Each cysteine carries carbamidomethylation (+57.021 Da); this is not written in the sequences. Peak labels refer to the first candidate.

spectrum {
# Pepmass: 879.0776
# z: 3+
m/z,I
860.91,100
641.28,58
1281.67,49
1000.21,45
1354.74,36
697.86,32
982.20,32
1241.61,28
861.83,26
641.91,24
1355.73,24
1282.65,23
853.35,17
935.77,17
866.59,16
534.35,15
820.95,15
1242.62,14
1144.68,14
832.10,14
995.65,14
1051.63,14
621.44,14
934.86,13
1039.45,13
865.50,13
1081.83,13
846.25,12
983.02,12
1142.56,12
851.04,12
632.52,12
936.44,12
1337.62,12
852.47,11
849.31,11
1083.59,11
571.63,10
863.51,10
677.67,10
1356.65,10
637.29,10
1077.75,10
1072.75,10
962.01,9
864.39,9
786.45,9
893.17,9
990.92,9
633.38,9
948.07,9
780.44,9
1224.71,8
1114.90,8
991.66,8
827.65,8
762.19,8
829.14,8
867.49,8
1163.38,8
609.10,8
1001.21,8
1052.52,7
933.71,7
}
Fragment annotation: 641.28 = y11++, 1281.67 = y11, 1000.21 = y17++, 1354.74 = b10, 697.86 = y12++, 1241.61 = b9, 1355.73 = b10 M+1, 1282.65 = y11 M+1, 534.35 = y4, 820.95 = y14++, 1242.62 = b9 M+1, 1144.68 = b18++, 1051.63 = b17++, 1081.83 = y18++, 1142.56 = b8, 1083.59 = y9, 637.29 = b4, 633.38 = y5, 780.44 = y6, 1163.38 = y19++
Suggested sequence: YFYYPFNFVLPTGDMFVWSNK
Confidence in the match: 0.99
Elemental formula: C132H171N25O31S
Monoisotopic mass: 2634.2294 Da
Precursor mass error: -7.0 ppm
Share of listed intensity explained: 42%
Bond coverage: 12 of 20
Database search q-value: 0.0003
Measured neutral mass: 2634.211 Da

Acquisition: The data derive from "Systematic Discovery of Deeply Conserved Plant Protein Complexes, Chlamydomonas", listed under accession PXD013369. The sample analysed here came from Chlamydomonas reinhardtii. The sample: run type: fraction series; strain: UTEX 2337 (cell wall-less); material: whole cells; extract: nuclear extract (CelLytic PN kit); method: size exclusion fractionation (BioSep-SEC-s4000), Orbitrap Fusion; fraction: 34. Protein digestion was performed with trypsin. Low-resolution MS/MS; allow 0.5 m/z on fragment masses.